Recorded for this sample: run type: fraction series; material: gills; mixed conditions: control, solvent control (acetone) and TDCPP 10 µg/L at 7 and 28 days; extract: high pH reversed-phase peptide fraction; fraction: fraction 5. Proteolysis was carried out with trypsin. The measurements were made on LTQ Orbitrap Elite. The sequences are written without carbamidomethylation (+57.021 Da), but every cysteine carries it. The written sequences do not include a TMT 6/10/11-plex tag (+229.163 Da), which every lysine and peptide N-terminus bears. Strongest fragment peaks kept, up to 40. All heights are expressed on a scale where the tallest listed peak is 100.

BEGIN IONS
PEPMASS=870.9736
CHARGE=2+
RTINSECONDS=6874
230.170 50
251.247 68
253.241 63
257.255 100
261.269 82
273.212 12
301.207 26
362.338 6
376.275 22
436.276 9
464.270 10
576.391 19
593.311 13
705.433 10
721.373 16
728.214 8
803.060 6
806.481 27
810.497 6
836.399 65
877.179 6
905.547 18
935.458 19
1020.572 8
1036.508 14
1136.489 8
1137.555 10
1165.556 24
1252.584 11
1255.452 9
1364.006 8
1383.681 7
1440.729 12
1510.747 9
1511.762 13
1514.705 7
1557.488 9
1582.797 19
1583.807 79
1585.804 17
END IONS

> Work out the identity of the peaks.
| m/z | ion |
|---|---|
| 376.275 | y1 +K |
| 576.391 | y3 +SL |
| 705.433 | y4 +E |
| 806.481 | y5 +T |
| 905.547 | y6 +V |
| 1020.572 | y7 +D |
| 1440.729 | y10 +YEQ |
| 301.207 | b1 +A |
| 464.270 | b2 +Y |
| 593.311 | b3 +E |
| 721.373 | b4 +Q |
| 836.399 | b5 +D |
| 935.458 | b6 +V |
| 1036.508 | b7 +T |
| 1165.556 | b8 +E |
| 1252.584 | b9 +S |
| 273.212 | a1 |
| 436.276 | a2 |
| 1137.555 | a8 |
| 230.170 | intact tag |

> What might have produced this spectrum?
#1 AYEQDVTESLK 0.99

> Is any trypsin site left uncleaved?
There are none.